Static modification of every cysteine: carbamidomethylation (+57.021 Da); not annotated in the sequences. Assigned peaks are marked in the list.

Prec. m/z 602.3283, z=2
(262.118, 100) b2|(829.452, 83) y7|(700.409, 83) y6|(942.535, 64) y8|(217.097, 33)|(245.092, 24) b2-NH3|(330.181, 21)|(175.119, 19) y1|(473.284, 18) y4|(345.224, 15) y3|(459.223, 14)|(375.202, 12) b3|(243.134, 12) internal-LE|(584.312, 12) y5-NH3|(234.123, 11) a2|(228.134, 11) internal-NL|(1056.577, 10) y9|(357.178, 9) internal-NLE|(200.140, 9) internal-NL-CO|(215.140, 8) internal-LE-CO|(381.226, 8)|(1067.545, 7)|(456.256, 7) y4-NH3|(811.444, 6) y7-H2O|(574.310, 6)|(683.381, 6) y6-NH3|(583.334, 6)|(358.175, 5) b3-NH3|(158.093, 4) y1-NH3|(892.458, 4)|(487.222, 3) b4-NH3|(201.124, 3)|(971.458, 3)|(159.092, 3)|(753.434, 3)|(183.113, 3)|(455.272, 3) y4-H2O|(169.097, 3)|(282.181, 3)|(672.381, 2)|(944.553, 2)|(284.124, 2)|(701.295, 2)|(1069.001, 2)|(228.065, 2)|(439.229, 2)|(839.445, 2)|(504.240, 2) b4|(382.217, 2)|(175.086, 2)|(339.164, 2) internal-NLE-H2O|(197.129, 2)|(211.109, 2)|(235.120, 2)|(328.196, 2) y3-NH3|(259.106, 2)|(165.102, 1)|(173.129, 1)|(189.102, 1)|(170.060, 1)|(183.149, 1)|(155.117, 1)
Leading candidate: FNLEVQQGLR (99%)
Modified residues: none
Calculated mass: 1202.6408 Da
Precursor mass error: +1.1 ppm
Cleavages seen: 7 of 9
From protein: Probable flavin-binding monooxygenase (PA2097, Q9I218)
Order not shown by the fragments: V5-Q6, G8-L9

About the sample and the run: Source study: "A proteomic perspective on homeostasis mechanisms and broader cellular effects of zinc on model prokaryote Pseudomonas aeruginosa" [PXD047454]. Species: Pseudomonas aeruginosa PAO1. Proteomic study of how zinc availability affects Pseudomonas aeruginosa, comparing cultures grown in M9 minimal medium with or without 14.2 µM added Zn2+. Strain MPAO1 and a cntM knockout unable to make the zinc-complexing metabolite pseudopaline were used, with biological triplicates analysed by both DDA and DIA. Conditions of this sample: material: cells; medium: M9 minimal medium; time: 16 h (mid-log phase). Digested with trypsin. The mass spectrometer was Q Exactive.